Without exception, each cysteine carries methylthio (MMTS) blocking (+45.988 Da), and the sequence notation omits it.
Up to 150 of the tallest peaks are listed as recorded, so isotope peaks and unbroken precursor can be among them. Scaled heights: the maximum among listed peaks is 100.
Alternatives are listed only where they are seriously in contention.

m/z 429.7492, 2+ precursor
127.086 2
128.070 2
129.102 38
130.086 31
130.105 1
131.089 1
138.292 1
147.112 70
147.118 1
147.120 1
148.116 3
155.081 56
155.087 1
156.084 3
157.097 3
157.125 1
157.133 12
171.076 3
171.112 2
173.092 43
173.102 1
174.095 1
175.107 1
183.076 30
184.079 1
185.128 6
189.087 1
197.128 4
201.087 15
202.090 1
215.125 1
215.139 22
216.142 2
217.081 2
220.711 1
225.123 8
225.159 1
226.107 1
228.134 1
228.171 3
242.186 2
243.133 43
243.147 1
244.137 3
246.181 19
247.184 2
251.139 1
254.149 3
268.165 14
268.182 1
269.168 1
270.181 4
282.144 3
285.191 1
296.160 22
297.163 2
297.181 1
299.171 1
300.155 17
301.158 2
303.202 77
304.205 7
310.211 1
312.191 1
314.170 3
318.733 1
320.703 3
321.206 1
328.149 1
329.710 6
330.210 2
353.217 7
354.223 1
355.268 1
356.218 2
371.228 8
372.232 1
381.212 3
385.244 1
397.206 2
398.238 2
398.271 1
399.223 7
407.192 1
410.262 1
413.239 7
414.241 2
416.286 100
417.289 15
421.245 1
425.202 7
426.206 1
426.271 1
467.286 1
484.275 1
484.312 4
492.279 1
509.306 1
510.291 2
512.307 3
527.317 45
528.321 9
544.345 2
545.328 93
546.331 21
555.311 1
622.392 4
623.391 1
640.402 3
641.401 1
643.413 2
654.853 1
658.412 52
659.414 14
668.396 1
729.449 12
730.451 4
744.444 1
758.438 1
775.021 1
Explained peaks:
416.286 → y4
545.328 → y5
303.202 → y3
147.112 → y1
658.412 → y6
527.317 → y5-H2O
173.092 → a2
243.133 → internal LE
129.102 → y1-H2O
130.086 → y1-NH3
183.076 → b2-H2O
296.160 → b3-H2O
215.139 → internal LE-CO
546.331 → y5+i
246.181 → y2
300.155 → internal ELG
417.289 → y4+i
201.087 → b2
659.414 → y6+i
729.449 → y7
157.133 → internal AL-CO
528.321 → y5-H2O+i
225.123 → internal LE-H2O
304.205 → y3+i
425.202 → b4-H2O
399.223 → internal ELGV
413.239 → internal LELG
329.710 → y6^2
185.128 → internal AL
270.181 → internal LGV
730.451 → y7+i
148.116 → y1+i
640.402 → y6-H2O
282.144 → internal ELG-H2O
314.170 → b3
228.171 → y2-H2O
320.703 → y6-H2O^2
244.137 → internal LE+i
157.097 → internal GV
171.112 → internal LG
356.218 → internal LEL
297.163 → b3-H2O+i
247.184 → y2+i
216.142 → internal LE-CO+i
414.241 → internal LELG+i
330.210 → y6^2+i
301.158 → internal ELG+i
174.095 → a2+i
184.079 → b2-H2O+i
131.089 → y1-NH3+i
321.206 → y6-H2O^2+i
130.105 → y1-H2O+i
285.191 → y3-H2O
426.206 → b4-H2O+i
202.090 → b2+i
641.401 → y6-H2O+i
Best candidate: EALELGVK
Conf.: 99%
Mass error: -2.3 ppm
Explained intensity: 84%
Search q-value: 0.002
Precursor neutral mass: 857.484 Da
Order not shown by the fragments: none

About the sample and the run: This one is from Marchantia polymorpha. Proteolytic enzyme: trypsin. Fragmentation was carried out by HCD, with Orbitrap Exploris 480 as the instrument.